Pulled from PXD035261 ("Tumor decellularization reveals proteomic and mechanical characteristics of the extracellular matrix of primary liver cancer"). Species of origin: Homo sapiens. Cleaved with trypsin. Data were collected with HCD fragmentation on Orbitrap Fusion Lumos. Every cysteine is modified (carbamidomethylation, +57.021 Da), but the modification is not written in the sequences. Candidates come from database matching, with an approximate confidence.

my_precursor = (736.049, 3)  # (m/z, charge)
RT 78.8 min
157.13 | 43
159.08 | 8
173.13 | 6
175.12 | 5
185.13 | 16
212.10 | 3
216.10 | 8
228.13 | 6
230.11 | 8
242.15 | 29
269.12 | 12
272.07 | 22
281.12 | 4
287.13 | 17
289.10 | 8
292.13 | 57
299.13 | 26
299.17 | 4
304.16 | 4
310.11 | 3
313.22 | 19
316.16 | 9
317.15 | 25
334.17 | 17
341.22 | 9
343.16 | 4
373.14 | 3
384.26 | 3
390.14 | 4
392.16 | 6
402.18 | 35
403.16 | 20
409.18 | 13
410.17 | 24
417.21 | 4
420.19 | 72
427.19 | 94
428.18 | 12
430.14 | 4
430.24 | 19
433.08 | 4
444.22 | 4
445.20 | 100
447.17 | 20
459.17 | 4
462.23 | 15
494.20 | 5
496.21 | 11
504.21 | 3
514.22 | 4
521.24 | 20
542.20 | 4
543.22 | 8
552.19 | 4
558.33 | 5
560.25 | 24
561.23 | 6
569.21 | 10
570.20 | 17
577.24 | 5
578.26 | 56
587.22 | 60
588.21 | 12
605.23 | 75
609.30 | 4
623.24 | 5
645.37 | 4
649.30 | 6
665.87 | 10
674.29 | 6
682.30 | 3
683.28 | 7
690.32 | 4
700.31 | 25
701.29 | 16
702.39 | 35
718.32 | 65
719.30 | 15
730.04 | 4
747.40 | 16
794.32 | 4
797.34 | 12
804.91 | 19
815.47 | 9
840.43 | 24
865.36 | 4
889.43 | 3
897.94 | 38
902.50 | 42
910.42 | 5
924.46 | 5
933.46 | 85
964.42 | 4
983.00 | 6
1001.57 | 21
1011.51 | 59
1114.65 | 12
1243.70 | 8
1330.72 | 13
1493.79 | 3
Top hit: AIGVADADYSELVSIGSKPSAR
Confidence: 99%
Modified residues: none | Chemical formula: C95H156N26O34 | Matched intensity: 33% | Cleavages seen: 18 of 21 | Protein: Collagen alpha-1(XIV) chain (COL14A1, Q05707) | Protein positions: 1166-1187 | Neutral mass: 2205.125 Da | Residues whose order the peaks leave open: A1-I2, P19-A21
What each peak is: 157.13: a(2), 175.12: y(1), 185.13: b(2), 228.13: GVA internal, 242.15: b(3), 313.22: a(4), 316.16: y(3)-NH3, 341.22: b(4), 343.16: GVAD internal, 373.14: ADAD internal, 430.24: y(4), 558.33: y(5), 645.37: y(6), 665.87: y(13)^2, 702.39: y(7), 730.04: precursor-H2O^3, 747.40: y(14)^2, 804.91: y(15)^2, 815.47: y(8), 840.43: y(16)^2, 889.43: y(17)-NH3^2, 897.94: y(17)^2, 902.50: y(9), 924.46: y(18)-H2O^2, 933.46: y(18)^2, 983.00: y(19)^2, 1001.57: y(10), 1011.51: y(20)^2, 1114.65: y(11), 1243.70: y(12), 1330.72: y(13), 1493.79: y(14)